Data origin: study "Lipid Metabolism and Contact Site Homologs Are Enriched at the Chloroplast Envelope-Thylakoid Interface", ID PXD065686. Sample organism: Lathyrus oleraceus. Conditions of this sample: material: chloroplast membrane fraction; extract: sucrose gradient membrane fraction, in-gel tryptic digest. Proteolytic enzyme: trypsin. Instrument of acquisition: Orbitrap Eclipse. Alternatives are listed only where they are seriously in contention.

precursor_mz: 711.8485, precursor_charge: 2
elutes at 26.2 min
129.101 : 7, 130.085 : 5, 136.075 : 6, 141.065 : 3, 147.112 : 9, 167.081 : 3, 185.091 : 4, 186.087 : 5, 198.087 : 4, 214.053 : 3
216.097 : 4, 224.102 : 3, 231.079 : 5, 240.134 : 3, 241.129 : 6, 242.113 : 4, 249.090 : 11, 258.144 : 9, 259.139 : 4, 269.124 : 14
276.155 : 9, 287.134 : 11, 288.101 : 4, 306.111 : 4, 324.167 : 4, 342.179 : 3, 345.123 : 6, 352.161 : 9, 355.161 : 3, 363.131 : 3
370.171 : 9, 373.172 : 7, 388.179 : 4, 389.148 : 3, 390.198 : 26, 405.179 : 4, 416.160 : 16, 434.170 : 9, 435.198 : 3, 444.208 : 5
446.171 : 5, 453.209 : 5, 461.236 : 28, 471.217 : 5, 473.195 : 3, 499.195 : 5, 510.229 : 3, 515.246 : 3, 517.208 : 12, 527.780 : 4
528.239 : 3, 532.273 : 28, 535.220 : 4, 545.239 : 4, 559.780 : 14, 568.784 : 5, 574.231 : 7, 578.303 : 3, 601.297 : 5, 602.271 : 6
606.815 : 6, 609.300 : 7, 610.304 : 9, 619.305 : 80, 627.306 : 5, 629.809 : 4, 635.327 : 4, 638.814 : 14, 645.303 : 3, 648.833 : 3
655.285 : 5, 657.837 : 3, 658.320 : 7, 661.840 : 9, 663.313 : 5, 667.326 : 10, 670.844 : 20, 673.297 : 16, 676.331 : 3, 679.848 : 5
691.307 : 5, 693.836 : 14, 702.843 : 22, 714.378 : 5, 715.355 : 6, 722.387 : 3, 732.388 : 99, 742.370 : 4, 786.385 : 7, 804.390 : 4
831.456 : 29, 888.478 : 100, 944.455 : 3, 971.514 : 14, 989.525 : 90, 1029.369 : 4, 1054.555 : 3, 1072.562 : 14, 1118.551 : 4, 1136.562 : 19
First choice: AGGTM(ox)TGVLSAANEK (prob. 0.99)
Chemical formula: C57H99N17O23S
Calculated monoisotopic mass: 1421.6820 Da
Cleavages seen: 13 of 14
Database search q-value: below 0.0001
From protein: 1-deoxy-D-xylulose-5-phosphate reductoisomerase (KIW84_041834, A0A9D4XDR1)
Measured neutral mass: 1421.682 Da
Order not shown by the fragments: none
Peaks accounted for:
888.478,y9
732.388,y7
989.525,y10
619.305,y6
831.456,y8
532.273,y5
461.236,y4
390.198,y3
702.843,prec-H2O 2+
1136.562,y11
416.160,b5-H2O
673.297,b8-H2O
1072.562,y11-CH4SO
638.814,y13-H2O 2+
971.514,y10-H2O
269.124,b4-H2O
559.780,y11-H2O 2+
517.208,b6-H2O
287.134,b4
249.090,internal-TM(ox)
667.326,y14-H2O 2+
370.171,b5-CH4SO
610.304,y12-H2O 2+
258.144,y2-H2O
276.155,y2
434.170,b5
147.112,y1
373.172,y3-NH3
574.231,b7-H2O
786.385,b9-H2O
129.101,y1-H2O
715.355,y7-NH3
568.784,y11 2+
691.307,b8
186.087,b3
444.208,y4-NH3
663.313,a8
231.079,internal-TM(ox)-H2O
679.848,prec-CH4SO 2+
627.306,b8-CH4SO
714.378,y7-H2O
601.297,y6-H2O
130.085,y1-NH3
471.217,b6-CH4SO
198.087,internal-GGT-H2O
405.179,internal-M(ox)TGV
216.097,internal-GGT
259.139,a4
306.111,internal-GTM(ox)
804.390,b9
288.101,internal-GTM(ox)-H2O
535.220,b6
1118.551,y11-H2O
363.131,internal-GGTM(ox)
676.331,y14 2+
944.455,b11-H2O
515.246,y5-NH3
528.239,b7-CH4SO